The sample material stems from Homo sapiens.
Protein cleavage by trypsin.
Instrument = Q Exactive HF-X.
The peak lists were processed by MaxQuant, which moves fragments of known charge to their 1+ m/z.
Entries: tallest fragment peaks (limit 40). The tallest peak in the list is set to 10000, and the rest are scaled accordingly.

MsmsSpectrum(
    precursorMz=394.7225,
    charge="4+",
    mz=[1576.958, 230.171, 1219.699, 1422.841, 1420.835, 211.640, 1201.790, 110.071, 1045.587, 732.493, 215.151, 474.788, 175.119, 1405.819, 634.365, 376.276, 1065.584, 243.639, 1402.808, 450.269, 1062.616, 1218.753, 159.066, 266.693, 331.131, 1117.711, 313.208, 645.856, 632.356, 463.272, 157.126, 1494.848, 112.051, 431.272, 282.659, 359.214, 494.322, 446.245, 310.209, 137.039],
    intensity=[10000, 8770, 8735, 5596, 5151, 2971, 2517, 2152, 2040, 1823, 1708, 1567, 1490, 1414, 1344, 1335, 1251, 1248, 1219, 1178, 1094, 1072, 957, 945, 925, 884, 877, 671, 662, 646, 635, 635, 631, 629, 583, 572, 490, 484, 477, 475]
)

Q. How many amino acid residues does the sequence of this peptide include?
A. Length: 9 residues.

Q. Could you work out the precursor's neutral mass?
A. With 1.00728 as the proton mass, (m/z − 1.00728) × 4 = 1574.861 Da.

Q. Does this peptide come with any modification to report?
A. Yes, record a TMT 6/10/11-plex tag on the N-terminus, oxidation on M1 and a TMT 6/10/11-plex tag on K8.

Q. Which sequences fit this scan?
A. [+229.1629]-M[+15.9949]HNSEISK[+229.1629]R
Match confidence: near certain
Other candidates: none found

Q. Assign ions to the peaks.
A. 110.071 is imm(H); 175.119 is y1; 230.171 is intact tag; 266.693 is y2++; 310.209 is y3++; 431.272 is y5++; 450.269 is b2-CH4SO; 474.788 is y6++; 732.493 is y4; 1045.587 is y7-NH3; 1062.616 is y7

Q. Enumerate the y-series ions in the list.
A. y1, y2, y3, y4, y5, y6 and y7.

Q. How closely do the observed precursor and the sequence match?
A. +0.3 ppm, based on a calculated m/z of 394.7224.

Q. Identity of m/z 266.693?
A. At m/z 266.693: y2++, corresponding to the last 2 residues (KR), charge 2+.